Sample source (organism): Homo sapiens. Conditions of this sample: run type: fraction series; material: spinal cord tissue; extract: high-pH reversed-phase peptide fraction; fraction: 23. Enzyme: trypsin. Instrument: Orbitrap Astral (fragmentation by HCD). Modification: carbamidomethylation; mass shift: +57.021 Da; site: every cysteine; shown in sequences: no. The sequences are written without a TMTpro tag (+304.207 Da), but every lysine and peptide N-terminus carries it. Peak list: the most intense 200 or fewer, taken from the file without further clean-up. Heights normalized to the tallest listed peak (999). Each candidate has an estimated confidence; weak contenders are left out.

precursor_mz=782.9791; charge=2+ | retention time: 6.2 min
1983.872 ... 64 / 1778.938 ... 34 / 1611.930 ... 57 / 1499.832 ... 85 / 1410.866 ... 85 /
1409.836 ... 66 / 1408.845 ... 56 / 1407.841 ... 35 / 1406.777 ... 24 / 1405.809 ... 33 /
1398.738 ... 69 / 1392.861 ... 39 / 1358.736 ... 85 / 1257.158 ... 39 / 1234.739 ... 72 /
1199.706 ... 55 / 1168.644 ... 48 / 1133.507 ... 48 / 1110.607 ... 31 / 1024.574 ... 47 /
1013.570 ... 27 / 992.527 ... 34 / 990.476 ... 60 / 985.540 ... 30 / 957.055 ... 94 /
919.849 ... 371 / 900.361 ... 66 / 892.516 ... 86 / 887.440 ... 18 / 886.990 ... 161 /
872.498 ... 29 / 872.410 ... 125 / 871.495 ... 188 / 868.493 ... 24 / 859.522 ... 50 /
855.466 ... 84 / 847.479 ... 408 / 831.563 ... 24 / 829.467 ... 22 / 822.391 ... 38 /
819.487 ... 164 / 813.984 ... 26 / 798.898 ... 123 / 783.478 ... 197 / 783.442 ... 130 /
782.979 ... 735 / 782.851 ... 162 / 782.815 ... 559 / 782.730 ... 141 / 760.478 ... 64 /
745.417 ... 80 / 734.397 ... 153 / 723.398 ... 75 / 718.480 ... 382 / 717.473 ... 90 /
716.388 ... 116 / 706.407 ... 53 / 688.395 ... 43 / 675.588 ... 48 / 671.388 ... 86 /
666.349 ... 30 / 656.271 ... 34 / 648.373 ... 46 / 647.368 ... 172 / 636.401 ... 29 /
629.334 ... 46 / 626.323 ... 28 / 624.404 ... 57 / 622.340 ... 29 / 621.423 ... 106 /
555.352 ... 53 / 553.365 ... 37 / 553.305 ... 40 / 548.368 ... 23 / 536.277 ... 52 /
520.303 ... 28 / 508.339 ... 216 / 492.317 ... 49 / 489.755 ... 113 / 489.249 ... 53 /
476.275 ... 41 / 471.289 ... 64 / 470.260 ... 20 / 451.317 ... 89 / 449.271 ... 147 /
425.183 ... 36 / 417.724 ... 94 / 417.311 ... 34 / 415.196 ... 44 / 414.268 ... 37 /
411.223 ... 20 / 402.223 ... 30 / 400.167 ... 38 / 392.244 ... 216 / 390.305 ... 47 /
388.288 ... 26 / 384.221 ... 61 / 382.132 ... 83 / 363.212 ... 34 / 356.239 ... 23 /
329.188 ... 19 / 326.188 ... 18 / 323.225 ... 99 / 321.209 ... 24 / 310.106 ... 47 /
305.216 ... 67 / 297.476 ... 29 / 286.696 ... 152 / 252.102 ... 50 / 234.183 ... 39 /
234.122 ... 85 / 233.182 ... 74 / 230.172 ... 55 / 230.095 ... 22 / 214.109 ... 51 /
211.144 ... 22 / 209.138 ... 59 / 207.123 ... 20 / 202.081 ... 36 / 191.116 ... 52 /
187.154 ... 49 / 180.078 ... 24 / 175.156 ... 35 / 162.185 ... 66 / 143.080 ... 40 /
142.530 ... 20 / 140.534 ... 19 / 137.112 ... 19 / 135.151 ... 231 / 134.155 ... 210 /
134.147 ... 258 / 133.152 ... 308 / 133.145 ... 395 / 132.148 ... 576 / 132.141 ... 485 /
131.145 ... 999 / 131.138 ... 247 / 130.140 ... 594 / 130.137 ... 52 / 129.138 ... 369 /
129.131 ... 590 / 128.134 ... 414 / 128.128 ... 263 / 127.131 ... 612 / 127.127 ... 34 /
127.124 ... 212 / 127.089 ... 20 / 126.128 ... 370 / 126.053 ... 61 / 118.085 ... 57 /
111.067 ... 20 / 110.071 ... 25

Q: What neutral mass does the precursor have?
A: 1563.944 Da, from (m/z − 1.00728) × 2.

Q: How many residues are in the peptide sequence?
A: 10 residues in total.

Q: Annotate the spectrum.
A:
ion	m/z
reporter	126.13
reporter	127.12
reporter	127.13
reporter	127.13
reporter	128.13
reporter	128.13
reporter	129.13
reporter	129.14
reporter	130.14
reporter	130.14
reporter	131.14
reporter	131.15
reporter	132.14
reporter	132.15
reporter	133.15
reporter	133.15
reporter	134.15
reporter	134.16
reporter	135.15
whole tag	305.22
b1+	392.24
b2+	449.27
y1+	451.32
y2+	508.34
y3+	621.42
b4+	647.37
b4+ isotope	648.37
a5+	706.41
b5-H2O+	716.39
y4+	718.48
b5+	734.40
prec++	782.98
prec++ isotope	783.48
a6+	819.49
b6-H2O+	829.47
y5+	831.56
b6+	847.48

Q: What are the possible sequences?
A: {"SGPTSLPLGK": "99%"}

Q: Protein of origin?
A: Breast carcinoma-amplified sequence 1 (BCAS1, O75363), residues 366 to 375.

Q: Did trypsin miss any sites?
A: Zero.

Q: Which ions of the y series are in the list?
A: y1, y2, y3, y4 and y5.